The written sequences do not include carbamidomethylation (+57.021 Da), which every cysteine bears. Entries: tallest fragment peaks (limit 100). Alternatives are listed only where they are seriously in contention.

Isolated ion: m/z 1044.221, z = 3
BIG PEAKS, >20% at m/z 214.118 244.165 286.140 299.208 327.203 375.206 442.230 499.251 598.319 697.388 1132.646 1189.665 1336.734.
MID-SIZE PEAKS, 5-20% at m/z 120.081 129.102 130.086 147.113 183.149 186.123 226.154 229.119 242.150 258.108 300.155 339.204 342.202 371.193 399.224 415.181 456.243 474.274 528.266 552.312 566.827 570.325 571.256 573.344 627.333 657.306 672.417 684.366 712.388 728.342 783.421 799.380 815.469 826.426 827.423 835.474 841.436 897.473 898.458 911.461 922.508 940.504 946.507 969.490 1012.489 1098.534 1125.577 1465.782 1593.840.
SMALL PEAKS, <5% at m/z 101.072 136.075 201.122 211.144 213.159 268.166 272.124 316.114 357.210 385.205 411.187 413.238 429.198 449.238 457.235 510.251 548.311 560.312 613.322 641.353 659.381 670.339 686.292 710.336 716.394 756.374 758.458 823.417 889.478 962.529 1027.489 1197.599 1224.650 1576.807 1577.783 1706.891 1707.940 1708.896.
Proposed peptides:
  [Carbamyl]-GLIDGVVEADLVEALQEFGPISYVVVMPK [firm, 99%]
Chemical formula: C143H228N32O44S
Monoisotopic mass: 3129.6308 Da
Intensity explained: 81%
Source protein: Heterogeneous nuclear ribonucleoprotein L (HNRNPL, P14866)
Location: 108-136
Neutral mass: 3129.641 Da
Peak assignments:
101.072 immonium Q
120.081 immonium F
129.102 y1-H2O
130.086 y1-NH3
136.075 immonium Y
147.113 y1
183.149 internal PI-CO
186.123 a2
201.122 internal IS
211.144 internal PI
213.159 internal LV
214.118 b2
226.154 y2-H2O
229.119 internal ID
242.150 internal LQ
244.165 y2
258.108 internal QE
268.166 internal GPI
272.124 internal DGV
286.140 internal IDG
299.208 a3
300.155 internal VEA
316.114 internal EAD
327.203 b3
342.202 internal LID
371.193 internal LQE
375.206 y3
385.205 internal IDGV
399.224 internal LIDG
413.238 internal LVEA
415.181 internal VEAD
429.198 internal EADL
442.230 b4
449.238 internal SYVV
474.274 y4
499.251 b5
560.312 internal PISYV
566.827 y10++
570.325 a6
573.344 y5
598.319 b6
659.381 internal PISYVV
672.417 y6
697.388 b7
826.426 b8
835.474 y7
889.478 y16++
897.473 b9
922.508 y8
1012.489 b10
1125.577 b11
1132.646 y10
1189.665 y11
1224.650 b12
1336.734 y12
1465.782 y13
1576.807 y14-NH3
1593.840 y14

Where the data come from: Sampled organism(s): Homo sapiens. Sample conditions: material: cell line; strain: KURAMOCHI. Proteolysis: trypsin. Spectra were acquired by HCD fragmentation.